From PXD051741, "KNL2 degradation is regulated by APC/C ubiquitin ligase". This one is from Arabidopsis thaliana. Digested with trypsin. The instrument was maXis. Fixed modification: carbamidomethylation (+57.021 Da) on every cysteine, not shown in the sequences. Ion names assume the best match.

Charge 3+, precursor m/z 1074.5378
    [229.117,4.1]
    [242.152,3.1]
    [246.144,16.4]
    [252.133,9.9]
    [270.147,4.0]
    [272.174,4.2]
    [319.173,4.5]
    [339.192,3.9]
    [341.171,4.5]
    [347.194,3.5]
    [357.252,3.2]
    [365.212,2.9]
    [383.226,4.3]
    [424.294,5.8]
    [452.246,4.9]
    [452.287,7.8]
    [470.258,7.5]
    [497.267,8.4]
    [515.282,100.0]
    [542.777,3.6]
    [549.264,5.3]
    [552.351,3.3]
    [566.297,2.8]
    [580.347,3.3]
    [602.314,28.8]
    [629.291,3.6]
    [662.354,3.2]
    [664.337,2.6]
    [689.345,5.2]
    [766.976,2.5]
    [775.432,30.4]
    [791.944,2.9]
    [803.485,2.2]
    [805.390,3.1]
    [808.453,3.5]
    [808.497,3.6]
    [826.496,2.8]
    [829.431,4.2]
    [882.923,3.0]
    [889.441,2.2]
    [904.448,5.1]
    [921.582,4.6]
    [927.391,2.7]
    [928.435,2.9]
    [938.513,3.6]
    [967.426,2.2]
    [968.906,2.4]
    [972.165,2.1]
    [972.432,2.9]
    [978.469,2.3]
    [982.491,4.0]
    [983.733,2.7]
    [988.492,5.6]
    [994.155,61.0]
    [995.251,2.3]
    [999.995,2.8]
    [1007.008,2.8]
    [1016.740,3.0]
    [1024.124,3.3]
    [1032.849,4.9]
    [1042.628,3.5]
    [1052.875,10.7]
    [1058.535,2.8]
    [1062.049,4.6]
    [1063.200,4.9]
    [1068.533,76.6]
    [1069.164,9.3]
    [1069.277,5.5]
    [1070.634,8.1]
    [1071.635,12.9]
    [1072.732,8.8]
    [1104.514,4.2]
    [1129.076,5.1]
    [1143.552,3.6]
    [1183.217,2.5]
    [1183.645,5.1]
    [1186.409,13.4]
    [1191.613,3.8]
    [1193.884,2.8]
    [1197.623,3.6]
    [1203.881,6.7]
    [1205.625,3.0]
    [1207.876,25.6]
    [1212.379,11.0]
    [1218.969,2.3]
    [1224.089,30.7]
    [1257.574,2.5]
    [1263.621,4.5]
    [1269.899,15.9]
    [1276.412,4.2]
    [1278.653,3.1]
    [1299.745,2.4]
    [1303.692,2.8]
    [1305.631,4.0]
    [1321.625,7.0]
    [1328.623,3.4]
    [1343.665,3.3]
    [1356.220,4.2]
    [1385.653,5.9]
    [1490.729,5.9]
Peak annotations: no ion series assigned
Candidates, best first: unassigned
Neutral mass: 3220.592 Da